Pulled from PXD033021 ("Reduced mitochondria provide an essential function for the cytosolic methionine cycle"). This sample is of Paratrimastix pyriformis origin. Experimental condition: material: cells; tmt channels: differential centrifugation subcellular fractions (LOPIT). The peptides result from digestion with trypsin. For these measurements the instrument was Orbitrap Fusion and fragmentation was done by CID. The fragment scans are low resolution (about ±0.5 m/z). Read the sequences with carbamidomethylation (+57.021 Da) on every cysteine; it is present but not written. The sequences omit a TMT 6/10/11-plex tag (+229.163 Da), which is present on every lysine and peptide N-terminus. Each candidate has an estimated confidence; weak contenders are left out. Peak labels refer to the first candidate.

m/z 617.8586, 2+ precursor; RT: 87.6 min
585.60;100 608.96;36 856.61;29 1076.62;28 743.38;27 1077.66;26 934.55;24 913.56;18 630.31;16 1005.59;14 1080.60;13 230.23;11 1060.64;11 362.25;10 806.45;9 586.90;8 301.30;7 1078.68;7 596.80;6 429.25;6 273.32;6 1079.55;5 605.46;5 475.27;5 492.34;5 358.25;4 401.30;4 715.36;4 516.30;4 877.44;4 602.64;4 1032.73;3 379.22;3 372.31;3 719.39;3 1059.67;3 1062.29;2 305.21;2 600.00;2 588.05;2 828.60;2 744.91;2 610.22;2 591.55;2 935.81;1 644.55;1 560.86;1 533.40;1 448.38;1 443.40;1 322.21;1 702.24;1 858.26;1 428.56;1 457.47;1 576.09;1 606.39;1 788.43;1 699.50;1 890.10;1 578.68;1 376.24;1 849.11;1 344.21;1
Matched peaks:
- 322.21: y2 +FR
- 379.22: y3 +G
- 492.34: y4 +I
- 605.46: y5 +L
- 719.39: y6 +N
- 806.45: y7 +S
- 877.44: y8 +A
- 934.55: y9 +G
- 301.30: b1 +A
- 358.25: b2 +G
- 429.25: b3 +A
- 516.30: b4 +S
- 630.31: b5 +N
- 743.38: b6 +L
- 856.61: b7 +I
- 913.56: b8 +G
- 1060.64: b9 +F
- 305.21: y2-NH3
- 362.25: y3-NH3
- 475.27: y4-NH3
- 273.32: a1
- 401.30: a3
- 1032.73: a9
- 608.96: precursor-H2O²⁺
- 606.39: y5 isotope
Best match: AGASNLIGFR
Posterior probability: 99%
Modifications: only the fixed ones; Molecular formula: C52[13C]4H92N15[15N]O15; Matched intensity: 48%; Cleavages seen: 9 of 9; Organism: Paratrimastix pyriformis; Precursor neutral mass: 1233.703 Da; Residues whose order the peaks leave open: none